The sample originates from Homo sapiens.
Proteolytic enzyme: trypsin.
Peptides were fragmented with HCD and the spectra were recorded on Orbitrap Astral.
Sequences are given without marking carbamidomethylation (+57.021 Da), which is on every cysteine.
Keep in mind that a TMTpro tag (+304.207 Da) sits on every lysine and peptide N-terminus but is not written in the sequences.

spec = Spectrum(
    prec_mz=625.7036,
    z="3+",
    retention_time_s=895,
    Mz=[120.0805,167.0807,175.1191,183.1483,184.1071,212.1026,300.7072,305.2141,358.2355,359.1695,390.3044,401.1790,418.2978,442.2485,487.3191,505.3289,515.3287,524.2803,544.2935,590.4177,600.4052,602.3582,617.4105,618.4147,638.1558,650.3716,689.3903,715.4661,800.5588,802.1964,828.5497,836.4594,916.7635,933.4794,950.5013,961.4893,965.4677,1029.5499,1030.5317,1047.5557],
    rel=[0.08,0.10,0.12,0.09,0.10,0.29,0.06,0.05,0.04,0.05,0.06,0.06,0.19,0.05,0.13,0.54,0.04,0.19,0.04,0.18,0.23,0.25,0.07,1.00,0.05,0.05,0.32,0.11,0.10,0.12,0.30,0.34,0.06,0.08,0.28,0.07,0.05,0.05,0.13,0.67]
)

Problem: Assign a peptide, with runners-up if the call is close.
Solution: ISLPLPNFSSLNLR
Reliability: 99%

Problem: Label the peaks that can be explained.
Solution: 120.0805 (Imm-F) | 175.1191 (y1) | 184.1071 (int(PN-CO)) | 212.1026 (int(PN)) | 305.2141 (whole tag) | 359.1695 (int(PNF)) | 390.3044 (a1) | 418.2978 (b1) | 487.3191 (b2-H2O) | 505.3289 (b2) | 515.3287 (y4) | 524.2803 (y9²⁺) | 590.4177 (a3) | 600.4052 (b3-H2O) | 602.3582 (y5) | 618.4147 (b3) | 689.3903 (y6) | 715.4661 (b4) | 800.5588 (a5) | 828.5497 (b5) | 836.4594 (y7) | 933.4794 (y8-NH3) | 950.5013 (y8) | 1029.5499 (y9-H2O) | 1030.5317 (y9-NH3) | 1047.5557 (y9)